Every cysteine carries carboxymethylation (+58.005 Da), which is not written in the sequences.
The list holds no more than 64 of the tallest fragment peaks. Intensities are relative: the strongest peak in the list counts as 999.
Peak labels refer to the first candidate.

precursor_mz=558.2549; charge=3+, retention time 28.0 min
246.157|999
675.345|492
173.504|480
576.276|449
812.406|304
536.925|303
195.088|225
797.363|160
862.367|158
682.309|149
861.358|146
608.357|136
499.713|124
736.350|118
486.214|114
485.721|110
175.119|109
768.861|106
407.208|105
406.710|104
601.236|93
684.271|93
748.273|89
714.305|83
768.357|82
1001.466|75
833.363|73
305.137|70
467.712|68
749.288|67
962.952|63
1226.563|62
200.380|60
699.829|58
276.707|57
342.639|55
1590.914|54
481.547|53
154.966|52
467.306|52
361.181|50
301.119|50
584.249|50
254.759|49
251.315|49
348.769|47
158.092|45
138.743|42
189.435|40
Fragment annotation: 158.092 [y1-17], 175.119 [y1], 195.088 [b2], 246.157 [y2], 301.119 [b5^2+], 305.137 [b3-18], 361.181 [y3], 406.710 [y7^2+], 486.214 [b4], 499.713 [b8^2+], 536.925 [parent-64^3+], 576.276 [y5], 601.236 [b5], 675.345 [y6], 714.305 [b12^2+], 736.350 [y13-64^2+], 748.273 [b6], 768.357 [y13^2+], 768.861 [y13^2+ isotope], 797.363 [b7-64], 812.406 [y7], 833.363 [a7], 861.358 [b7], 862.367 [b7 isotope]
Peptide call: HGQYDM[+15.9949]IHVNTDAR 0.99
Molecular formula: C69H105N23O24S | Mass error: +0.3 ppm | Explained intensity: 68% | Backbone bonds with an ion: 11 of 13 | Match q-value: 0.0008 | Measured neutral mass: 1671.743 Da

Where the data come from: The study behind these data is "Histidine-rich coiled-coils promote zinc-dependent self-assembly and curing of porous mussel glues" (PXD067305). The biological material was derived from Mytilus edulis. Peptides were produced with trypsin as the protease. The peptides were measured on Orbitrap Fusion.